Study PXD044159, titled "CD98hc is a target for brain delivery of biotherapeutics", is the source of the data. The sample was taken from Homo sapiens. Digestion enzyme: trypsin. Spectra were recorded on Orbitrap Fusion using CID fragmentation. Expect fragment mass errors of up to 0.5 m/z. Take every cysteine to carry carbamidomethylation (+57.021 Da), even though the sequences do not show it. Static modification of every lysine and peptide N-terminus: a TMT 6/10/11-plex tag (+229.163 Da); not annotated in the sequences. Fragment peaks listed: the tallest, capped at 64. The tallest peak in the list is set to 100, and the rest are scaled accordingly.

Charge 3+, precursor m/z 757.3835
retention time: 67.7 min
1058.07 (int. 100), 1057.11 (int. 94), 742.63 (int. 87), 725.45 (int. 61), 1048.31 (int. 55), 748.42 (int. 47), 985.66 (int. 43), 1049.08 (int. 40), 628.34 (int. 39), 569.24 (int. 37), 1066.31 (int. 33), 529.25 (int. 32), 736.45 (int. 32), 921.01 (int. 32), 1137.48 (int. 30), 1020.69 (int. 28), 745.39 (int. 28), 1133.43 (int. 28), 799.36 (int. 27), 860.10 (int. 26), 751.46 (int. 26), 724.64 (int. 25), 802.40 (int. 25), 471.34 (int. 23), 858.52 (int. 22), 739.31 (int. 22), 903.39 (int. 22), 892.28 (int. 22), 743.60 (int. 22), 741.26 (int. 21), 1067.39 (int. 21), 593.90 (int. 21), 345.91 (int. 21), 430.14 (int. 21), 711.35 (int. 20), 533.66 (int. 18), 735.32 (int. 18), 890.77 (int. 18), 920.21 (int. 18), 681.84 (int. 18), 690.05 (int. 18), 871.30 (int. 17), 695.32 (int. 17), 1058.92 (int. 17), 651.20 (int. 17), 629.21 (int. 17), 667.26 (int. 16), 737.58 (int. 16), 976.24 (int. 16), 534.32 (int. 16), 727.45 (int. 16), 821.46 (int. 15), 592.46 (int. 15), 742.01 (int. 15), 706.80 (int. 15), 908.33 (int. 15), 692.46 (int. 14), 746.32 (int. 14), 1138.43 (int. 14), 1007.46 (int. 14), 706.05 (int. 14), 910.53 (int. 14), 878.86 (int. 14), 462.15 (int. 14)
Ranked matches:
* AEVVETTQ[Deamidated]VYTEEETRR	leaning
Peak identities: {"1048.31": "b16++", "985.66": "y16++", "628.34": "b4", "529.25": "b3", "921.01": "y15++", "751.46": "p-H2O+++", "858.52": "b6", "739.31": "b5-H2O", "903.39": "y7-NH3", "430.14": "b2", "920.21": "b14++ or y7", "871.30": "y14++", "629.21": "b4 isotope", "706.80": "y11++"}